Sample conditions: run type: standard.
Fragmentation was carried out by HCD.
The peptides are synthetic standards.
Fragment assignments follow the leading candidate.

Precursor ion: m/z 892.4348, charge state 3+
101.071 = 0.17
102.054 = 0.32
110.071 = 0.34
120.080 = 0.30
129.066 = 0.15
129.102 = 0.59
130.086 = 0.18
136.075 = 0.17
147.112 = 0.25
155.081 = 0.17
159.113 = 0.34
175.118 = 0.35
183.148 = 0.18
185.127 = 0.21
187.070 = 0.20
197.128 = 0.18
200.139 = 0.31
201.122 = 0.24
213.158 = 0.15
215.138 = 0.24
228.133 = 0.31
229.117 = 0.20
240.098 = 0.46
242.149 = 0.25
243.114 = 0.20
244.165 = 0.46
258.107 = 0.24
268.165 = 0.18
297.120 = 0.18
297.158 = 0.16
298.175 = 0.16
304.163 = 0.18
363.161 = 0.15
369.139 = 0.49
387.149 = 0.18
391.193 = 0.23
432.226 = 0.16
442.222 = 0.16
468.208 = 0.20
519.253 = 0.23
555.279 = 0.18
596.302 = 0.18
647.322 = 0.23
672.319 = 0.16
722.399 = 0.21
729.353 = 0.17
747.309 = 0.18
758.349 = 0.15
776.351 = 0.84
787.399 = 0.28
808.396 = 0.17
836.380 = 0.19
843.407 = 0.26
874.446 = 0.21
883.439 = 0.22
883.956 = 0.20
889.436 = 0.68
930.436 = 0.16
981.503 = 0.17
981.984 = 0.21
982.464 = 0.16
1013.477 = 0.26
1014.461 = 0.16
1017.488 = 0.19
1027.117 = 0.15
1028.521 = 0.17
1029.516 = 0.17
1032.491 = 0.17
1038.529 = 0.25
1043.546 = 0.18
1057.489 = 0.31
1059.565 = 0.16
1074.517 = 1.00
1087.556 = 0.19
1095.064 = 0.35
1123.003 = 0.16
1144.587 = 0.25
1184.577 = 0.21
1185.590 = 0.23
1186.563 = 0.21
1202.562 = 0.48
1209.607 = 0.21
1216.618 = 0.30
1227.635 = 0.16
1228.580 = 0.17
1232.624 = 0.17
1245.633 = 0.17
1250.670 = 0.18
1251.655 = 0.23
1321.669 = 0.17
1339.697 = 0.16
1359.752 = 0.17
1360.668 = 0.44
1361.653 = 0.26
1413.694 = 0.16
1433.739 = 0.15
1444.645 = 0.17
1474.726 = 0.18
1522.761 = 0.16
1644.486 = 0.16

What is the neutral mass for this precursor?
That works out to 2674.283 Da: (m/z − 1.00728) × 3.

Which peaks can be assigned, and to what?
175.12: y_1+ +R; 304.16: y_2+ +E; 391.19: y_3+ +S; 519.25: y_4+ +Q; 647.32: y_5+ +Q; 776.35: y_6+ +E; 889.44: y_7+ +I; 1017.49: y_8+ +Q; 1074.52: y_9+ +G; 1202.56: y_10+ +Q; 843.41: b_7+; 930.44: b_8+ +S; 1245.63: b_11+ +TLT; 1186.56: b_21++; 758.35: y_6-H2O+; 1057.49: y_9-NH3+; 1184.58: y_10-H2O+; 1013.48: b_9-H2O+; 1014.46: b_9-NH3+; 1228.58: b_11-NH3+; 672.32: b_12-NH3++; 102.05: a_1+; 215.14: a_2+; 101.07: Imm-Q; 110.07: Imm-H; 120.08: Imm-F; 1185.59: y_10-H2O+ isotope

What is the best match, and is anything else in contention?
EITSHFQSTLTDIQGQIEQQSER - very strong

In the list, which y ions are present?
y1, y2, y3, y4, y5, y6, y7, y8, y9 and y10.

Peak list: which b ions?
b7, b8, b11 and b21.